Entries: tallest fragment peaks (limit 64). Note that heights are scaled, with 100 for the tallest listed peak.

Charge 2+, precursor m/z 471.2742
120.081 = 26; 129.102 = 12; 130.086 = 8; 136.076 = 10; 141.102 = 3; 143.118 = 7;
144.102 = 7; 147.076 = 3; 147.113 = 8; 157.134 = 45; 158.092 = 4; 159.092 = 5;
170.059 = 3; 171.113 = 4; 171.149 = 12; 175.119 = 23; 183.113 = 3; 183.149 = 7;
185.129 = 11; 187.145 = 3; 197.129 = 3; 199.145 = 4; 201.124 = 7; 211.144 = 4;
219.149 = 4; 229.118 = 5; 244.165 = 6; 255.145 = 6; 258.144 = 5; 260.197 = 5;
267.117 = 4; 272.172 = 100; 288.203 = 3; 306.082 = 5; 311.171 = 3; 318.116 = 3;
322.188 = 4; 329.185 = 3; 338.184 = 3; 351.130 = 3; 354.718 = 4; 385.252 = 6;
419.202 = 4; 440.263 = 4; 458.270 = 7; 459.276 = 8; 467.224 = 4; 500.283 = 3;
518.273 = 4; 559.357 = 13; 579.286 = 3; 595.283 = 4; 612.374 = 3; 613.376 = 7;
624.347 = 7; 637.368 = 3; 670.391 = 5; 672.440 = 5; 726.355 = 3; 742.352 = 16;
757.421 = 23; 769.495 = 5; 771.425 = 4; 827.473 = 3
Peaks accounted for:
272.172  y2
157.134  a2
757.421  y7
175.119  y1
185.129  b2
201.124  int(IS)
143.118  int(GI-CO)
255.145  y2-NH3
244.165  a3
258.144  int(ISG)
670.391  y6
229.118  int(LD)
171.113  int(GI)
158.092  y1-NH3
329.185  b4
500.283  y4
311.171  b4-H2O
183.113  int(IS-H2O)
Interpretation: AISGILDPR
P(correct): 98%
Could also be: none in contention
Theoretical neutral mass: 940.5342 Da
Mass error: -0.4 ppm
Bond coverage: 6 of 8
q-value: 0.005
Source protein: Microtubule-actin cross-linking factor 1, isoforms 1/2/3/4 (Macf1, Q9QXZ0)
Location: 2359-2367
Order not fixed by the main ion series: A1-I2, L6-D7

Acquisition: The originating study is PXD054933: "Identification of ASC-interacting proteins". The biological source of the sample is Mus musculus. Recorded for this sample: material: bone marrow-derived macrophages; genotype: wild type; treatment: LPS plus ATP; dose: LPS 500 ng/mL, ATP 5 mM; extract: anti-ASC immunoprecipitation. Proteolysis: trypsin. Note that the data were acquired on Q Exactive HF with HCD fragmentation.